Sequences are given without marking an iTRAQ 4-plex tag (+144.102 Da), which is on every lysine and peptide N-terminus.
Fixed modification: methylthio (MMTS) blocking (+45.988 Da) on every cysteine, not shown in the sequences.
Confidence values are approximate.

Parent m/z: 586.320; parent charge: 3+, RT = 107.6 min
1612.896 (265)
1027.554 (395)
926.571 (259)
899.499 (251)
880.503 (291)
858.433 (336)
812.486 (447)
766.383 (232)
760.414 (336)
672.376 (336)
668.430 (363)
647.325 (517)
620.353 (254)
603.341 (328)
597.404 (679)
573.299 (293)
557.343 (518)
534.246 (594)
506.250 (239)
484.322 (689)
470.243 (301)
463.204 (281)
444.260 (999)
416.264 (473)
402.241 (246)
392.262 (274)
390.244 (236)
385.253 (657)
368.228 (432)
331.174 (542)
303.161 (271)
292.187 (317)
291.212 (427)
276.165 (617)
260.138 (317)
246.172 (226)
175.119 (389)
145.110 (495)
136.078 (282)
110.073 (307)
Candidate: DALLNGESGSAIVPLR picked at isotope +1
Conf.: 90%
Next best: GM[Oxidation]NALIVYDDLTK (prob. 5%)
The fragments do not clearly separate these candidates.
Modifications: only the fixed ones | Stretches of unproven order: N5-S8, G9-A11, P14-L15
Fragment matches for the leading candidate: 145.11 [tag ion] | 175.12 [y1] | 260.14 [b1] | 331.17 [b2] | 368.23 [y3-17] | 385.25 [y3] | 416.26 [a3] | 444.26 [b3] | 484.32 [y4] | 557.34 [b4] | 597.40 [y5] | 812.49 [y8]

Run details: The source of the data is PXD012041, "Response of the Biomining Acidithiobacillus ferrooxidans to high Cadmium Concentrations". In terms of species, the sample is from Acidithiobacillus ferrooxidans ATCC 53993. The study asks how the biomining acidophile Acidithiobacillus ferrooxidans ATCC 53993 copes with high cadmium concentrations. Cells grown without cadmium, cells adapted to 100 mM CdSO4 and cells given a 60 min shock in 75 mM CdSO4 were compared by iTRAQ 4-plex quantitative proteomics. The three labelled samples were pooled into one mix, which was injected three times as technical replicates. Sample conditions: strain: ATCC 53993; material: cells; itraq mix: control (114), adapted to 100 mM CdSO4 (115), 60 min shock in 75 mM CdSO4 (116). The digesting enzyme was trypsin. The instrument in this experiment was TripleTOF 5600.